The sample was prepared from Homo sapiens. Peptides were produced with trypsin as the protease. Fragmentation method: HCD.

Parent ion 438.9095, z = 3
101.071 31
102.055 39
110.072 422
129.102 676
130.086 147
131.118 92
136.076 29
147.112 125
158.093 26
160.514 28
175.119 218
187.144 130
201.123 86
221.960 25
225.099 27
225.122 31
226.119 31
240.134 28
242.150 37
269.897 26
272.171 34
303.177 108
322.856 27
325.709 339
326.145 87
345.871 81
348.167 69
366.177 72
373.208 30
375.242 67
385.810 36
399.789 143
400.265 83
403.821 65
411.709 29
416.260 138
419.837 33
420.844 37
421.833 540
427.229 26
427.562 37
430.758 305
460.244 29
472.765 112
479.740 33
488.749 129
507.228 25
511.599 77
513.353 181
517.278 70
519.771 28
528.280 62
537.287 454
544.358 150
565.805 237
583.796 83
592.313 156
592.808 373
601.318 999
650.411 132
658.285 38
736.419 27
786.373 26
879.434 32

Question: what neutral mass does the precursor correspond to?
The neutral mass is 1313.707 Da, from (m/z − 1.00728) × 3.

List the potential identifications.
* IQEREDKIQR (confidence 99%)

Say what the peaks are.
m/z 101.071: immonium Q
m/z 102.055: immonium E
m/z 158.093: y1-NH3
m/z 175.119: y1
m/z 225.122: b2-NH3
m/z 242.150: b2
m/z 303.177: y2
m/z 416.260: y3
m/z 472.765: y7(2+)
m/z 528.280: y8-H2O(2+)
m/z 537.287: y8(2+)
m/z 544.358: y4
m/z 592.313: y9-H2O(2+)
m/z 592.808: y9-NH3(2+)
m/z 601.318: y9(2+)